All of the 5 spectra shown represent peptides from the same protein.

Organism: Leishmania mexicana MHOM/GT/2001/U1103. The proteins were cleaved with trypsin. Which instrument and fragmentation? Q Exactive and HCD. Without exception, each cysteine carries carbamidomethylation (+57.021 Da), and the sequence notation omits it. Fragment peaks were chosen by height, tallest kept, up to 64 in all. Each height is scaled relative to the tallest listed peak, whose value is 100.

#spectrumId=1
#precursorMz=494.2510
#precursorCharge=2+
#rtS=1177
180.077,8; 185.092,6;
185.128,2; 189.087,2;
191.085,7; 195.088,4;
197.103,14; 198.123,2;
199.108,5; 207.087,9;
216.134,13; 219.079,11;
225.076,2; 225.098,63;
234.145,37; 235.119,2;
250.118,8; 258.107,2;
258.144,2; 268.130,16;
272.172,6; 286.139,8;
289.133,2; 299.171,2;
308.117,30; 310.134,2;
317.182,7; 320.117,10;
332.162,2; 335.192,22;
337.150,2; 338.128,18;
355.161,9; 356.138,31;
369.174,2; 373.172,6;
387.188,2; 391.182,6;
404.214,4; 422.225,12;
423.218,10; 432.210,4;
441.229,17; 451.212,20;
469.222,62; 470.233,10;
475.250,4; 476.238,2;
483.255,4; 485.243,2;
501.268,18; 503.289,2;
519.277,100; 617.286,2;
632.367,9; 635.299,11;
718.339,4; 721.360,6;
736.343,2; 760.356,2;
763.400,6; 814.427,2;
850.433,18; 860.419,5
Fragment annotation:
185.092,int. PS
189.087,int. ST
191.085,int. SM-28
197.103,a2
207.087,b2-18
216.134,y2-18
219.079,int. SM
225.098,b2
234.145,y2
268.130,int. PST-18
286.139,int. PST
317.182,y3-18
332.162,int. SMI
335.192,y3
338.128,b3-18
356.138,b3
373.172,int. PSTS
404.214,y4-18
422.225,y4
441.229,a4
451.212,b4-18
469.222,b4
485.243,precursor-18(2+)
501.268,y5-18
519.277,y5
632.367,y6
635.299,b6-18
736.343,b7-18
763.400,y7
850.433,y8
Likeliest peptide: HSMIPSTSK
Confidence in the match: very high

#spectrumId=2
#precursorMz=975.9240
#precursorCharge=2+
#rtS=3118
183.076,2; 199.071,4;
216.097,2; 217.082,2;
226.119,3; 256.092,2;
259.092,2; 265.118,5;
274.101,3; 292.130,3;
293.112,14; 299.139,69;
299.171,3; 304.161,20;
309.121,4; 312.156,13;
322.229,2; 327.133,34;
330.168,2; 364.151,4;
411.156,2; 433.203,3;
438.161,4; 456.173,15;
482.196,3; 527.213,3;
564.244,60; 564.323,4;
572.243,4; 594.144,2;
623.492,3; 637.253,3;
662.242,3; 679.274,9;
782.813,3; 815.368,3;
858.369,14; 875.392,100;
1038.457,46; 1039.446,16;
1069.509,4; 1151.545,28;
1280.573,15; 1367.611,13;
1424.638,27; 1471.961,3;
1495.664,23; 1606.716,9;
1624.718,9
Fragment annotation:
199.071,int. SE-18
216.097,int. AGS
217.082,int. SE
256.092,int. GSE-18
259.092,int. EE
265.118,int. YE-28
274.101,int. GSE
293.112,int. YE
299.139,a2
304.161,y2
309.121,b2-18
312.156,int. PVD
327.133,b2
330.168,int. SEL
364.151,int. YEA
433.203,y3
438.161,b3-18
456.173,b3
527.213,b4
564.244,y4
662.242,y5-17
679.274,y5
858.369,y7-17
875.392,y7
1038.457,y8
1151.545,y9
1280.573,y10
1367.611,y11
1424.638,y12
1495.664,y13
1606.716,y14-18
1624.718,y14
Likeliest peptide: YYEAGSELYPVDMEER
Confidence in the match: very high

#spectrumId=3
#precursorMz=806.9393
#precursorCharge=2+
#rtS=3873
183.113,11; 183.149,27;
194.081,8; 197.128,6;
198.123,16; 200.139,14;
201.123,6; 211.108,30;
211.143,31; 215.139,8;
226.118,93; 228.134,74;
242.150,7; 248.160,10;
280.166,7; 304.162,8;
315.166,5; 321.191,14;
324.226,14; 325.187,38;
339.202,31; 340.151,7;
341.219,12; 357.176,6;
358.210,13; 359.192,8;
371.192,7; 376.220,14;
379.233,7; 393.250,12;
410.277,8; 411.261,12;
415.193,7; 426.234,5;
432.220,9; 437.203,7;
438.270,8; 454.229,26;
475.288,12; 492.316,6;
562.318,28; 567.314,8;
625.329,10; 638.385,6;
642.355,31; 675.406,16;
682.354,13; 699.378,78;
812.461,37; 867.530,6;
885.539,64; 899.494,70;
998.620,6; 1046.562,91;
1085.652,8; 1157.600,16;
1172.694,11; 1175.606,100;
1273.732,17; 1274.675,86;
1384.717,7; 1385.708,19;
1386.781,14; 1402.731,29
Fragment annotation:
183.113,int. SL-18
183.149,a2
198.123,int. PQ-28
201.123,int. SL
211.143,b2
226.118,int. PQ
242.150,int. IQ
304.162,y2
321.191,b3-18
325.187,int. PQV
339.202,b3
357.176,int. QVE
371.192,int. IQE
410.277,a4
415.193,y3-17
432.220,y3
438.270,b4
454.229,int. PQVE
567.314,b5
625.329,y5-17
642.355,y5
682.354,y6-17
699.378,y6
812.461,y7
899.494,y8
1046.562,y9
1157.600,y10-18
1175.606,y10
1274.675,y11
1384.717,y12-18
1385.708,y12-17
1402.731,y12
Likeliest peptide: LPQVEFSLGPIQER
Confidence in the match: very high
Looks chimeric with: VQLTSSLPLLSVQTK (2+, m/z 807.48): b2 228.134, y2 248.160, b3 341.219, y3 376.220, y4 475.288, y5 562.318, y6 675.406, y8 885.539, y9 998.620, y10 1085.652, y11 1172.694, y12 1273.732

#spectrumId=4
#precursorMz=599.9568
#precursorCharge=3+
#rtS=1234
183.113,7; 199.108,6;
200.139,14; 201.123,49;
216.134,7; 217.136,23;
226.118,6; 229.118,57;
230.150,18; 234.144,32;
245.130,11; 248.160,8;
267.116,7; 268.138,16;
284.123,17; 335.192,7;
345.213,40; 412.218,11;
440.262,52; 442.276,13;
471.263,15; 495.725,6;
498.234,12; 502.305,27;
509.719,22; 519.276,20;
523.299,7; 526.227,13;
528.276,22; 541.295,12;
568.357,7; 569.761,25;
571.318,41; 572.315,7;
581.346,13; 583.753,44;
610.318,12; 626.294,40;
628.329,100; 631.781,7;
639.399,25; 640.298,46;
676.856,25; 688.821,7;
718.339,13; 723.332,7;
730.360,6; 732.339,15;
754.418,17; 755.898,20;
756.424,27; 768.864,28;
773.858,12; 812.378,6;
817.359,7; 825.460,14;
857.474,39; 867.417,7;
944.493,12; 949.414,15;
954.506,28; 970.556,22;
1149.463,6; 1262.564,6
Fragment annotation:
216.134,y2-18
234.144,y2
268.138,b2
335.192,y3
498.234,a4
509.719,b8-17(2+)
519.276,y5
526.227,b4
583.753,b9(2+)
631.781,b10-17(2+)
640.298,b10(2+)
688.821,b11(2+)
723.332,b12-18(2+)
732.339,b12(2+)
773.858,b13-18(2+)
1149.463,b9-17
1262.564,b10-17
Likeliest peptide: [-17.0265]-QREEERHSMIPSTSK
Confidence in the match: very high
Looks chimeric with: VELTKPGEPTK (2+, m/z 599.84): b2 229.118, y2 248.160, y3 345.213, y6 628.329, y7 756.424, y8 857.474, y9 970.556

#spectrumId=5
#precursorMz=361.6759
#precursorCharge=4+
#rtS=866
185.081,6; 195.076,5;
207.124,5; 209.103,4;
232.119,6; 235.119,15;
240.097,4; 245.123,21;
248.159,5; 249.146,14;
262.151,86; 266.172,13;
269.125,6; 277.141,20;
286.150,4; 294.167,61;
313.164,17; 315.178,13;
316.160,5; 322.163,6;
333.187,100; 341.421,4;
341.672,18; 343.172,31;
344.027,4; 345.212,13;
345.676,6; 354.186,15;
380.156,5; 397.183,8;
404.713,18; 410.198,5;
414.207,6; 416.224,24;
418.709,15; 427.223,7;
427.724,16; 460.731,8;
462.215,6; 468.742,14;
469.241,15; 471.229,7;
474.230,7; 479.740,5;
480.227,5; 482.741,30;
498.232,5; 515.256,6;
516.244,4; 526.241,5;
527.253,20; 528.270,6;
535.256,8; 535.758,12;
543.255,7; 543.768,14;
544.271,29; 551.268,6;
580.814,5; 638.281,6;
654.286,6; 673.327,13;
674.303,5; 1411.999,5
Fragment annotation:
245.123,y2-17
262.151,y2
266.172,a2
277.141,b2-17
286.150,int. ER
294.167,b2
315.178,y3-18
316.160,y3-17
322.163,b7(3+)
333.187,y3
345.676,b5-17(2+)
354.186,b5(2+)
410.198,b6-17(2+)
414.207,int. QER
416.224,y4-64
418.709,b6(2+)
462.215,y4-18
474.230,b7-17(2+)
480.227,y4
482.741,b7(2+)
543.255,int. QERE
551.268,b4
673.327,y6-64
Likeliest peptide: RHQEREQM[+15.9949]ASR
Confidence in the match: very high

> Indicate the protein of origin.
Starmaker (LMXM_25_1820, E9AXR4).

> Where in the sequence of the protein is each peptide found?
LPQVEFSLGPIQER (67-80), RHQEREQMASR (136-146), QREEERHSMIPSTSK (153-167), HSMIPSTSK (159-167), YYEAGSELYPVDMEER (202-217).

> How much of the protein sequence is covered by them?
56 out of 852 residues (7%).